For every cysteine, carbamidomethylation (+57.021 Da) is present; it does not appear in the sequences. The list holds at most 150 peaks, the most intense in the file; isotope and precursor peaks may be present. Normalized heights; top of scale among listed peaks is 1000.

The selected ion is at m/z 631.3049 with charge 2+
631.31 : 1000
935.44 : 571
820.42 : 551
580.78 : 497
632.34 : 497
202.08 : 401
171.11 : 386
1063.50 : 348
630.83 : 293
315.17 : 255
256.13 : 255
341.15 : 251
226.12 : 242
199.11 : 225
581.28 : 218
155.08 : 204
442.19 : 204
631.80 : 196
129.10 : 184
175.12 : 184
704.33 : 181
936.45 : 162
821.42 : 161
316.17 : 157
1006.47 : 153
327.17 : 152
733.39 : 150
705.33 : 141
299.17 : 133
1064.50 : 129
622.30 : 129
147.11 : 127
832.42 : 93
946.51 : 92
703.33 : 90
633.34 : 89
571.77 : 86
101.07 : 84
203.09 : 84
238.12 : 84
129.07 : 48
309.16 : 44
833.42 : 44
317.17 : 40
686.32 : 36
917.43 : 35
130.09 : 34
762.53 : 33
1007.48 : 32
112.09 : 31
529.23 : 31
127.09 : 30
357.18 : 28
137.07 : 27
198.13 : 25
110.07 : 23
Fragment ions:
175.12 y1
733.39 y7
820.42 y8
935.44 y9
1006.47 y10
1063.50 y11
580.78 y12^2
199.11 b2
256.13 b3
327.17 b4
442.19 b5
529.23 b6
917.43 y9-18
571.77 y12-18^2
238.12 b3-18
309.16 b4-18
171.11 a2
299.17 a4
622.30 parent-18^2
101.07 int. GA-28
127.09 int. PG-28
129.07 int. GA
155.08 int. PG
226.12 int. PGA
341.15 int. PGAN[Deamidated]
112.09 immonium R-17
581.28 y12^2+i
821.42 y8+i
936.45 y9+i
1007.48 y10+i
1064.50 y11+i
Candidate: TPGAN[Deamidated]STPSSVSR
ID confidence: 99%
Modifications: deamidation on N5 | Mass error: +0.5 ppm | Explained intensity: 58% | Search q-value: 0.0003 | Protein's organism: Myxococcus xanthus | Observed mass: 1260.595 Da | Residues whose order the peaks leave open: T7-S12

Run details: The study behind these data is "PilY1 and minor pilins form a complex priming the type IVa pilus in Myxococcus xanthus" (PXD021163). Species of origin: Myxococcus xanthus DK 1622. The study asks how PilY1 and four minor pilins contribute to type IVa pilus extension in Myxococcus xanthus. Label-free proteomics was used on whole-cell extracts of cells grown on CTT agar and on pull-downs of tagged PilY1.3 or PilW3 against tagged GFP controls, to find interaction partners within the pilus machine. Sample conditions: strain: DK1622 derivative. Proteins were proteolysed with trypsin. Recorded on Q Exactive.